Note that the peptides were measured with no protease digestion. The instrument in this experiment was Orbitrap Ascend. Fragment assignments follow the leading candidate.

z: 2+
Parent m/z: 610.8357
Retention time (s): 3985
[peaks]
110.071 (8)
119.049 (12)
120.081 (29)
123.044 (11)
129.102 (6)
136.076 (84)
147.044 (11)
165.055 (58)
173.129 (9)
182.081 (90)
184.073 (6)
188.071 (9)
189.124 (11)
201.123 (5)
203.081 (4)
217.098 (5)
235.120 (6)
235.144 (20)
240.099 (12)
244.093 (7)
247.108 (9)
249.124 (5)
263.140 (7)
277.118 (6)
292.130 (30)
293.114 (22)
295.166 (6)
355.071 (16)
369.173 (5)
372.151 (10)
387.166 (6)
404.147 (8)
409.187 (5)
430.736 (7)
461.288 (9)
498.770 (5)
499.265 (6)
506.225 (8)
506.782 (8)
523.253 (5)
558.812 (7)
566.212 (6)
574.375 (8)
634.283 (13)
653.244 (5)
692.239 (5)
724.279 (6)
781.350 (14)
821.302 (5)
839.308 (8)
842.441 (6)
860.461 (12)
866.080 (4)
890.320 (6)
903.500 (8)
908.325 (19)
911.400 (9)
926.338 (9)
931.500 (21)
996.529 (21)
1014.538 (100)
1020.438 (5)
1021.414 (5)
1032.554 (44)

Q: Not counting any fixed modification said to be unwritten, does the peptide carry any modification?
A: None.

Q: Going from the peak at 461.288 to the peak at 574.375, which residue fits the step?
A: The distance between the peaks is 113.087, which fits the residue mass of leucine or isoleucine (L/I), 113.084.

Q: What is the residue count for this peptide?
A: Number of residues: 12.

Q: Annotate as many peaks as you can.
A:
  1014.538 b10-H2O
  1032.554 b10
  931.500 b9
  860.461 b8
  189.124 y2
  461.288 b4
  110.071 Imm-H
  574.375 b5
  244.093 int(GDA)
  430.736 b8²⁺
  235.120 b2

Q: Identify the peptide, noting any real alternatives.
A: HPLLLNGDATVA - 99%
Likely interfering peptide: FSDSESADSLY, charge 2, m/z 610.75; its peaks: y1 182.081, y2 295.166, b5 566.212, b6 653.244, b7 724.279, b8 839.308, b9 926.338